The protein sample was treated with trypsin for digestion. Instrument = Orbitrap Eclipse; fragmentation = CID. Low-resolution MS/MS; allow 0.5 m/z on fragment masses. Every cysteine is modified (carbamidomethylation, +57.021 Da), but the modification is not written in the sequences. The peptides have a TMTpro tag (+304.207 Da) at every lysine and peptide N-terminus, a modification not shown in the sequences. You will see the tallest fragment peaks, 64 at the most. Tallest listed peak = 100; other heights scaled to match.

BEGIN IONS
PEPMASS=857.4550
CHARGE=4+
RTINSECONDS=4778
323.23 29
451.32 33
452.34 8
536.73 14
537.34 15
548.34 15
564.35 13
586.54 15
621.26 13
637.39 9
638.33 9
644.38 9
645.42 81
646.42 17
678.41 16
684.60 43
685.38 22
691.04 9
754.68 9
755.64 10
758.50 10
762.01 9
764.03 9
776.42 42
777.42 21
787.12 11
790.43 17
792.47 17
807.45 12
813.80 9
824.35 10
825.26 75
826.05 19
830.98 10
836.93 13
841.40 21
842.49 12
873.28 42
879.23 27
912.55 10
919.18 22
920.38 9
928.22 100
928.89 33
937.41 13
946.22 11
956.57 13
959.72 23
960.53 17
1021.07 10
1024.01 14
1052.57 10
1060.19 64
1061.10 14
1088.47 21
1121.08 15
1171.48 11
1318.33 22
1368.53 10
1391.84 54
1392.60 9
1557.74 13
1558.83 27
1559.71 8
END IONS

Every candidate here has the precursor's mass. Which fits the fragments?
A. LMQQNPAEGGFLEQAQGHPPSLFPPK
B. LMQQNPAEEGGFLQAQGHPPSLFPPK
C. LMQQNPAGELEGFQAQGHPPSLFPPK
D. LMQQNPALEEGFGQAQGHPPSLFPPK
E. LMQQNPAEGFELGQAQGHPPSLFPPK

LMQQNPAGELEGFQAQGHPPSLFPPK, choice C. Matched b and y ions by option: 14 for A, 14 for B, 19 for C, 16 for D and 14 for E.

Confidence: high, 99%
Identified fragments:
451.32,y1
548.34,y2
645.42,y3
323.23,y3^2
792.47,y4
691.04,y10^2
790.43,y12^2
928.22,y14^2
956.57,y15^2
1021.07,y16^2
762.01,y18^3
836.93,y21^3
1024.01,b16^2
1052.57,b17^2
1121.08,b18^2
1318.33,b22^2
1391.84,b23^2
452.34,y1 isotope
646.42,y3 isotope